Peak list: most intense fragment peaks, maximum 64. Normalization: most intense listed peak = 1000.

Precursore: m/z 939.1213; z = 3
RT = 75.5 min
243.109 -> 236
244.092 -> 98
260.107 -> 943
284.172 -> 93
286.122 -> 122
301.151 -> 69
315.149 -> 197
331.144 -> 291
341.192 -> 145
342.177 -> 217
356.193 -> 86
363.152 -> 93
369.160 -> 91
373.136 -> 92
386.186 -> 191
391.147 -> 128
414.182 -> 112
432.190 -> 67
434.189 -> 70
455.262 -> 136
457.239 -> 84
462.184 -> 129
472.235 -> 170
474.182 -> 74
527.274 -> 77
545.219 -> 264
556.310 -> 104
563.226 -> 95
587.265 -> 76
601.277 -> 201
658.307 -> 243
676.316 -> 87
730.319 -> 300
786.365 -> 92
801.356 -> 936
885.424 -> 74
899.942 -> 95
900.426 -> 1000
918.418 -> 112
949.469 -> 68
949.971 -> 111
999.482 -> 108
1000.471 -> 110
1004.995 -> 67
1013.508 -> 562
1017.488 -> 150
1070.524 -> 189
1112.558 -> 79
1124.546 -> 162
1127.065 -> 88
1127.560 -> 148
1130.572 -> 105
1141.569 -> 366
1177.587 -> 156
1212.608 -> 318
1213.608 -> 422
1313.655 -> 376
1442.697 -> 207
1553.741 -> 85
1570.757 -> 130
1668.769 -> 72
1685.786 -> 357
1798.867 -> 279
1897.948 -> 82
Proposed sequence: MGAMATINQVIDQETAQLVAEEMGHK
Certainty: 99%
Elemental formula: C117H195N33O41S3; Precursor error: +2.5 ppm; Explained intensity: 90%; Backbone bonds with an ion: 21 of 25; Source protein: Translation initiation factor IF-2 (infB, Q7MYY7); Position in protein: 357-382; Species: Photorhabdus laumondii; Measured neutral mass: 2814.342 Da
Labelled peaks: 243.109 [internal-NQ] | 244.092 [internal-DQ] | 260.107 [b3] | 284.172 [y2] | 301.151 [internal-TAQ] | 331.144 [internal-GAMA] | 341.192 [y3] | 342.177 [internal-NQV] | 356.193 [internal-INQ] | 363.152 [a4] | 373.136 [b4-18] | 391.147 [b4] | 434.189 [a5] | 455.262 [internal-INQV] | 457.239 [internal-TINQ] | 462.184 [b5] | 472.235 [y4] | 474.182 [internal-DQET] | 545.219 [b6-18] | 601.277 [y5] | 658.307 [b7-18] | 676.316 [b7] | 730.319 [y6] | 801.356 [y7] | 899.942 [y16^2] | 900.426 [y8] | 918.418 [b9] | 949.469 [y17^2] | 949.971 [y17^2 13C] | 999.482 [b10-18] | 1000.471 [b10-18 13C] | 1004.995 [y18-17^2] | 1013.508 [y9] | 1017.488 [b10] | 1070.524 [y19^2] | 1112.558 [b11-18] | 1124.546 [y10-17] | 1127.065 [y20^2] | 1127.560 [y20^2 13C] | 1130.572 [b11] | 1141.569 [y10] | 1177.587 [y21^2] | 1212.608 [y11] | 1213.608 [y11 13C] | 1313.655 [y12] | 1442.697 [y13] | 1553.741 [y14-17] | 1570.757 [y14] | 1668.769 [y15-17] | 1685.786 [y15] | 1798.867 [y16] | 1897.948 [y17]

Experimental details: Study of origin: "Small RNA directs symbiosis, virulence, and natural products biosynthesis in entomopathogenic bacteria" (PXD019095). The sample under study is from Photorhabdus laumondii. Enzyme: trypsin. Acquisition was done on Q Exactive.